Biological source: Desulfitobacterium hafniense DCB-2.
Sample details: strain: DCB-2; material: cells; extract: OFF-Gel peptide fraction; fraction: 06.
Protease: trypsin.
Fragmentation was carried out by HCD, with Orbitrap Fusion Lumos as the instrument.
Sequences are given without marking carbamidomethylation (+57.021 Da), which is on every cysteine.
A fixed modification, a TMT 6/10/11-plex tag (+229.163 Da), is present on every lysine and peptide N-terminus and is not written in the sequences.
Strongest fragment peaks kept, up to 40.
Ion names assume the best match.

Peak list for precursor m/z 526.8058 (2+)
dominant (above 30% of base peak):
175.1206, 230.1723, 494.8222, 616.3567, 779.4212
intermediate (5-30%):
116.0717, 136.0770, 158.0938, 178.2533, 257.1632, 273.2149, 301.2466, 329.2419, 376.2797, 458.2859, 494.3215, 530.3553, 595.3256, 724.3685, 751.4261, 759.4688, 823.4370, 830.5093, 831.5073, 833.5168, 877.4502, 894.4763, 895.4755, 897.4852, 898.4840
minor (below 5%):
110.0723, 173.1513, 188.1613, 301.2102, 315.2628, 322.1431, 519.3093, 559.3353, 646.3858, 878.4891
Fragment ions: y1 +R (175.1206), y5 (595.3256), y6 +E (724.3685), b1 +V (329.2419), b2 +E (458.2859), b3 +T (559.3353), b4 +G (616.3567), b5 +Y (779.4212), b6 +V (878.4891), y1-NH3 (158.0938), y2-NH3 (257.1632), a1 (301.2466), a5 (751.4261), internal-TGY (322.1431), Y immonium (136.0770), whole tag (230.1723)
Best candidate: VETGYVR
Reliability: very strong
Modifications: only the fixed ones | Elemental formula: C44[13C]4H78N11[15N]O14 | Calculated mass: 1051.5865 Da | Precursor error: +10.0 ppm | Intensity explained: 46% | Cleavages seen: 6 of 6 | Organism: Desulfitobacterium hafniense